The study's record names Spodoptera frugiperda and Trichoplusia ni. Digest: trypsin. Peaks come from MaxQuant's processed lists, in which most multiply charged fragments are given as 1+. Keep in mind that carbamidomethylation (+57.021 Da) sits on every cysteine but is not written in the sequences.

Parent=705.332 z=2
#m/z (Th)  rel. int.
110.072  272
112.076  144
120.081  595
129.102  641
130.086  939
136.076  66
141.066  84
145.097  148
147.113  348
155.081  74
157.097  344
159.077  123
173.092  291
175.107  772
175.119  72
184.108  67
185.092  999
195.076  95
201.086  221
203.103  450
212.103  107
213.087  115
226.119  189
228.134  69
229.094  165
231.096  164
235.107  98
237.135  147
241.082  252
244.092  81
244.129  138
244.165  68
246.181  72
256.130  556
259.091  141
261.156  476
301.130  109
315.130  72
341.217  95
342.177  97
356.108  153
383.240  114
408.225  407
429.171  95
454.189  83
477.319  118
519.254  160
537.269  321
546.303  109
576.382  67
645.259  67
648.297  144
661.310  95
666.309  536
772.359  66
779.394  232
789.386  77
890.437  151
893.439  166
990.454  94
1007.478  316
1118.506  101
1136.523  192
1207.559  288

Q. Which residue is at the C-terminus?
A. K = lysine.

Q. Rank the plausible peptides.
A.
* TTAENNIEEFNK, probability 0.99

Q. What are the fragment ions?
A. 120.081 is F immonium; 129.102 is y1-H2O; 130.086 is y1-NH3; 145.097 is int TA-CO; 147.113 is y1; 155.081 is int TA-H2O; 173.092 is int TA; 175.107 is a2; 185.092 is b2-H2O; 201.086 is int AE; 203.103 is b2; 228.134 is int NI; 229.094 is int NN; 231.096 is int EE-CO; 241.082 is int EE-H2O; 244.092 is int EN; 244.129 is y2-NH3; 256.130 is b3-H2O; 259.091 is int EE; 261.156 is y2; 315.130 is int AEN; 342.177 is int NNI; 408.225 is y3; 429.171 is int AENN; 519.254 is y4-H2O; 537.269 is y4; 648.297 is y5-H2O; 666.309 is y5; 779.394 is y6; 893.439 is y7; 990.454 is y8-NH3; 1007.478 is y8; 1118.506 is y9-H2O; 1136.523 is y9; 1207.559 is y10

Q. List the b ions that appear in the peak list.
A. b2.

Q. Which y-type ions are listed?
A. y1, y2, y3, y4, y5, y6, y7, y8, y9 and y10.